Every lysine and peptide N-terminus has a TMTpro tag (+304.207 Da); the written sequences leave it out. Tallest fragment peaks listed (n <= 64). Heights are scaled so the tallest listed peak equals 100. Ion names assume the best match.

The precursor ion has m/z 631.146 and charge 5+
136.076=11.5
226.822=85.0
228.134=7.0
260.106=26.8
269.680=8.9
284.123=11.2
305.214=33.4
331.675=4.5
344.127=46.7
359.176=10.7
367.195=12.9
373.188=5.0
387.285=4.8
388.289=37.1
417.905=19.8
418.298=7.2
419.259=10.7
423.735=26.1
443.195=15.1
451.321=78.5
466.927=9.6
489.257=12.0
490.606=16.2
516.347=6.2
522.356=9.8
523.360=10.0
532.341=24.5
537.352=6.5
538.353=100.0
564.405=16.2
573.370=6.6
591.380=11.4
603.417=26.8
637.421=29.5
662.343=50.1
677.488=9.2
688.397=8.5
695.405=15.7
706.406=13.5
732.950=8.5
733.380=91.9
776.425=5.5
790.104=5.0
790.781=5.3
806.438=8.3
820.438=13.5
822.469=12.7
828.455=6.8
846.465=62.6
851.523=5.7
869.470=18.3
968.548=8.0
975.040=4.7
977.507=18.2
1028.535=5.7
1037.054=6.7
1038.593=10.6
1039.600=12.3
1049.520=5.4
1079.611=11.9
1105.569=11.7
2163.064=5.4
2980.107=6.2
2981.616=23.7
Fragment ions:
mz,ion
451.321,y1
538.353,y2
269.680,y2++
637.421,y3
851.523,y5
1079.611,y7
419.259,b1
662.343,b4
733.380,b5
846.465,b6
977.507,b7
1105.569,b8
1037.054,b14++
828.455,b6-H2O
1028.535,b14-NH3++
228.134,int QV
260.106,int MQ
344.127,int PMD
359.176,int MQV
373.188,int IMQ
443.195,int PMDV
573.370,int GTK-H2O
591.380,int GTK
706.406,int DGTK
136.076,Y immonium
305.214,intact tag
Leading candidate: NAGDAIMQVYDGTKPMDVVSK (prob. 99%)
Mods: only the fixed ones | Chemical formula: C119[13C]21H230N28[15N]6O42S2 | Calculated mass: 3150.6875 Da | Share of listed intensity explained: 56% | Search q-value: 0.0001

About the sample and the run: The digestion used trypsin. Source instrument: Orbitrap Fusion Lumos.